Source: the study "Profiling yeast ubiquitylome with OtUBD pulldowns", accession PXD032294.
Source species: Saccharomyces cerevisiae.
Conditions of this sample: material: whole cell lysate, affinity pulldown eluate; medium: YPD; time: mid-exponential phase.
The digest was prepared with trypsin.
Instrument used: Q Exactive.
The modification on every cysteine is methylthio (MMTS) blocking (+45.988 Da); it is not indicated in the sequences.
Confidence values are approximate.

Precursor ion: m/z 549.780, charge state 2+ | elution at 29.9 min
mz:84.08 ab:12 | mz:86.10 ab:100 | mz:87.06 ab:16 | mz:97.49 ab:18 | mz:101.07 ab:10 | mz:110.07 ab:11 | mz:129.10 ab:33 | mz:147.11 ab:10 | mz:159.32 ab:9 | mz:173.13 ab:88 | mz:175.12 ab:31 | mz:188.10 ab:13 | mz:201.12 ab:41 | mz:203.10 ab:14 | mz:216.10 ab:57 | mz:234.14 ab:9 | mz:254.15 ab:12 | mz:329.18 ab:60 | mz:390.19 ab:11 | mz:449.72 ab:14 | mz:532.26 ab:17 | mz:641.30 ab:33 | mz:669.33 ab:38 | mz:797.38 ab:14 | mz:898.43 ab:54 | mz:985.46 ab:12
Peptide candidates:
- SITQHEVER 99%
Modified residues: none; Intensity explained: 58%; Cleavages seen: 5 of 8; Measured neutral mass: 1097.545 Da
Fragment matches:
L/I immonium: 86.10
Q immonium: 101.07
H immonium: 110.07
a2: 173.13
y1: 175.12
b2: 201.12
y6-H2O²⁺: 390.19
y7²⁺: 449.72
y4: 532.26
y5: 669.33
y6: 797.38
y7: 898.43